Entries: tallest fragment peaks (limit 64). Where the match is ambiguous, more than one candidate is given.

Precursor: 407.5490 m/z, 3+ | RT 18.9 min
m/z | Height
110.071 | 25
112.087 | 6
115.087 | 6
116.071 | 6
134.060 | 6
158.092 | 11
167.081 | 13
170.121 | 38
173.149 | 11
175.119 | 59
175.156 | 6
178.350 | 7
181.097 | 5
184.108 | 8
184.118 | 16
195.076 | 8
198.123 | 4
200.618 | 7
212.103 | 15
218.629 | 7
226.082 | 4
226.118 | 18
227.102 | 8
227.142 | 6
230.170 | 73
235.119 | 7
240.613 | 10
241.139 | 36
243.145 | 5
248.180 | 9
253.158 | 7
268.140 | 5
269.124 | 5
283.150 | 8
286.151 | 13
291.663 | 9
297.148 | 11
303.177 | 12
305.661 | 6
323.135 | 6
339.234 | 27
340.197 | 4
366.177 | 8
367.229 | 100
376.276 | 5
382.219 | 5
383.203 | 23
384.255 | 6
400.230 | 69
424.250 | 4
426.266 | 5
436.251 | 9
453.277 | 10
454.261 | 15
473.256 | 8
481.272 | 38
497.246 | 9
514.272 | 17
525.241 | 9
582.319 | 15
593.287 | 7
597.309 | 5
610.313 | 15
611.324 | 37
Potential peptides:
1. [TMT6plex]-HNEPNPQR: almost certain
Modifications: a TMT 6/10/11-plex tag on the N-terminus
Formula: C48[13C]4H82N17[15N]O16
Error: -0.7 ppm
Matched intensity: 72%
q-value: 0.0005
Precursor neutral mass: 1219.625 Da
Order not fixed by the main ion series: none
Marked peaks: 110.071 imm H, 112.087 imm R-NH3, 158.092 y1-NH3, 175.119 y1, 184.108 int(PN-CO), 184.118 b1^2, 198.123 int(PQ-CO), 200.618 y3^2, 212.103 int(PN), 226.118 int(PQ), 227.102 int(EP), 230.170 intact tag, 241.139 b2^2, 286.151 y2-NH3, 297.148 b3-NH3^2, 303.177 y2, 305.661 b3^2, 339.234 a1, 367.229 b1, 382.219 y3-H2O, 383.203 y3-NH3, 400.230 y3, 453.277 a2, 481.272 b2, 497.246 y4-NH3, 514.272 y4, 582.319 a3, 593.287 b3-NH3, 610.313 b3, 611.324 y5

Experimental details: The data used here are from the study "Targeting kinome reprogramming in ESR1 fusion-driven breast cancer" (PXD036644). Species listed for the study: Homo sapiens and Mus musculus. Cryo-pulverized tumors lysed in 8M urea, LysC/trypsin digested, TMT11 labelled, high-pH RP fractionated (96 to 25 fractions); Fe-NTA phosphopeptide enrichment; Easy-nLC 1200 with Orbitrap Fusion Lumos, HCD. Protein cleavage by trypsin. These are HCD spectra.